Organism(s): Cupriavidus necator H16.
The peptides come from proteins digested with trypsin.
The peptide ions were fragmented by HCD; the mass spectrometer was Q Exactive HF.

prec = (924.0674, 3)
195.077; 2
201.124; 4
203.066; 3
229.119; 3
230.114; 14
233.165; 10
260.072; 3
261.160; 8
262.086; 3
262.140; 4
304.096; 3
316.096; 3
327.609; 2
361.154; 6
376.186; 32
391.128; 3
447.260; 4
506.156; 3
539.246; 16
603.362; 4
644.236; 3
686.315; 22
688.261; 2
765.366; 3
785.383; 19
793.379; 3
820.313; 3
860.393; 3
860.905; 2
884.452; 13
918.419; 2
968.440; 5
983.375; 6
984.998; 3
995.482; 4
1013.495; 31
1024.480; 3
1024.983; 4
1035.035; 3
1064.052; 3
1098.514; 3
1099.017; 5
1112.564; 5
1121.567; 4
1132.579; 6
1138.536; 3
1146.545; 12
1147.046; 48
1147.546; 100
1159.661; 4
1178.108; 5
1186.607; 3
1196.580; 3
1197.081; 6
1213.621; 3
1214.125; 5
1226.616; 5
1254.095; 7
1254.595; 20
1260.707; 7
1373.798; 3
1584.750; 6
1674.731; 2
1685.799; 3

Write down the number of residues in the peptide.
Length: 24 residues.

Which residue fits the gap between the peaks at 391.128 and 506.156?
The gap is 115.028, which matches aspartate (D), residue mass 115.027.

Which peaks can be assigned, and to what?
[(203.066, "b2"), (262.140, "y2"), (304.096, "internal-MGD"), (316.096, "b3-H2O"), (361.154, "internal-M[+15.9949]NV"), (376.186, "y3"), (391.128, "b4"), (506.156, "b5"), (539.246, "y4"), (686.315, "y5"), (688.261, "b7-H2O"), (785.383, "y6"), (820.313, "b8"), (884.452, "y7"), (983.375, "b9"), (995.482, "y8-H2O"), (1013.495, "y8"), (1112.564, "y9"), (1226.616, "y10"), (1674.731, "y14")]

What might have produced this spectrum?
DSMGDSLNYLEDGM[+15.9949]NVEVVFYNDK
Probability correct: 99%